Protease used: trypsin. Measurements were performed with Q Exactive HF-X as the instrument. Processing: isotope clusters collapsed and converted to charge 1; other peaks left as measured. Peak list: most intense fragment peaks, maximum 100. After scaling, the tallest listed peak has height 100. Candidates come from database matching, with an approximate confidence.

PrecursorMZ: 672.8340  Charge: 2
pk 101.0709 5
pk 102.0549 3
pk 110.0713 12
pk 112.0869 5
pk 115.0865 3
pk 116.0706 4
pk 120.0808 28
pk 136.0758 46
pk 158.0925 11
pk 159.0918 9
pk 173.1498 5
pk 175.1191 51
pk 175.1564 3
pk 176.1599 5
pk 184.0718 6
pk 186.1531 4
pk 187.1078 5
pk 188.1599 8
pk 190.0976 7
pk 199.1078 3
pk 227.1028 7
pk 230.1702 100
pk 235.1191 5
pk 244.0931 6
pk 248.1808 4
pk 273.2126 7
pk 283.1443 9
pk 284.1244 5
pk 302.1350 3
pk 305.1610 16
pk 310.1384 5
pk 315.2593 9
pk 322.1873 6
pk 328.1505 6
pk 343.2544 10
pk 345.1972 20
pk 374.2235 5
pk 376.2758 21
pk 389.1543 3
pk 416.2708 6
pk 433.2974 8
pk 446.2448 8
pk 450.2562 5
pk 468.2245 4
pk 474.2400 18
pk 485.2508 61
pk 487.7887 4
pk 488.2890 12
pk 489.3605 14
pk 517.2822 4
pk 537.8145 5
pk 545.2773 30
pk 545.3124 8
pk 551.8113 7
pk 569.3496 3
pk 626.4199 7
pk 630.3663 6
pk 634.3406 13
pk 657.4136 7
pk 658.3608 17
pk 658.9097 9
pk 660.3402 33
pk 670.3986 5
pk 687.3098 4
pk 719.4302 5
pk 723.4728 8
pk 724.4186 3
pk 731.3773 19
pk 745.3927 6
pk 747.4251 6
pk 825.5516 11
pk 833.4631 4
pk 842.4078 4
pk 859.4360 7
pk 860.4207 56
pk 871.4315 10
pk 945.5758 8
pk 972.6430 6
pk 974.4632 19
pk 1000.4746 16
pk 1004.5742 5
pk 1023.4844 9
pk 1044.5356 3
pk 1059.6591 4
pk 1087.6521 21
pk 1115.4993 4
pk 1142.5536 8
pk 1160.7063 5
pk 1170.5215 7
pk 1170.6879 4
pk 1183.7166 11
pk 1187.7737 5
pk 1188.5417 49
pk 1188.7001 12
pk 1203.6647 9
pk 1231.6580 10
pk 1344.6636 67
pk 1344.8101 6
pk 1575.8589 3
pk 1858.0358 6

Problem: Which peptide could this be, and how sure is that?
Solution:
#1 [TMT6plex]-DEAISDYFR (99%)

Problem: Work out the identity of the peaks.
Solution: tag ion 230.1702; precursor 1344.6636; y3 485.2508; b6 860.4207; y1 175.1191; immonium Y 136.0758; b3 545.2773; immonium F 120.0808; b1 345.1972; b2 474.2400; b4 658.3608; y2-NH3 305.1610; y8 1000.4746; y1-NH3 158.0925; y7 871.4315; b7 1023.4844; a2 446.2448; y2 322.1873; b5 745.3927; a4 630.3663; immonium R-NH3 112.0869; y3-NH3 468.2245; a3 517.2822; b6-H2O 842.4078; y5 687.3098; immonium E 102.0549

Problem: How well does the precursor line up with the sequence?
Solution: m/z calculated: 672.8353. Resulting error: -1.9 ppm.

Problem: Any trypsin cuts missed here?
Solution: No missed cleavages.